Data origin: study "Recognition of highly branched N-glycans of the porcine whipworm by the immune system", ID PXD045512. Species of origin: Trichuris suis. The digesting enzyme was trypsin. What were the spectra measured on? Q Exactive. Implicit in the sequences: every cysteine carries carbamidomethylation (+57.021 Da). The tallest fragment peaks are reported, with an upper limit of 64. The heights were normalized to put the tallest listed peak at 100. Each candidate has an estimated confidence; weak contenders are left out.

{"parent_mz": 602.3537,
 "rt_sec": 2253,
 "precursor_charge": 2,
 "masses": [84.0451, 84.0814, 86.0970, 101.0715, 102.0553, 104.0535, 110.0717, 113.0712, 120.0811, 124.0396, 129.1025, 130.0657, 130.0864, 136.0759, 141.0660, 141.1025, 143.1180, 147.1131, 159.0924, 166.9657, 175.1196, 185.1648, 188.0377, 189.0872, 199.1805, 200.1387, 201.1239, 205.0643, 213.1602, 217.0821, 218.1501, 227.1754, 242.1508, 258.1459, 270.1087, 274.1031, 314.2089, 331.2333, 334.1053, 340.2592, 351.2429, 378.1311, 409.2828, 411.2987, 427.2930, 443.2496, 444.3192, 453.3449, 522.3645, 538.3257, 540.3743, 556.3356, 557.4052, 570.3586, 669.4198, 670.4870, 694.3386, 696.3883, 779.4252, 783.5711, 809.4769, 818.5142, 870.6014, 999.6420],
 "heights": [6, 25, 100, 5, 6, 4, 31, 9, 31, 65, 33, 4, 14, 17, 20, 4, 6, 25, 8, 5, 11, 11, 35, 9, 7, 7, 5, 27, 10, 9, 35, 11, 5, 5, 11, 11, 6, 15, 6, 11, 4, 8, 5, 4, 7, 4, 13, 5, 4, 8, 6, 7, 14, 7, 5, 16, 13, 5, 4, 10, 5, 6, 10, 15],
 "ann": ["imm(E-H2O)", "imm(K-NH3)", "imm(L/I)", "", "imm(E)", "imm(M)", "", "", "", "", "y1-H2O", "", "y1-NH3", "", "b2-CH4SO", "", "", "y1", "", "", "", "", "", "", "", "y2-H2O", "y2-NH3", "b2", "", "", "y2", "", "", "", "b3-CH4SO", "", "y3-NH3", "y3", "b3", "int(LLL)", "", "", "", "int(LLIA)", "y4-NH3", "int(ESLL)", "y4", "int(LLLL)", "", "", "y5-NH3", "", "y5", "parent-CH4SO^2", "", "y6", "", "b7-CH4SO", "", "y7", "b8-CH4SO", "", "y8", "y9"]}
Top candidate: GM(+15.99)ESLLLLIAK
Certainty: confident
Modified residues: oxidation on M2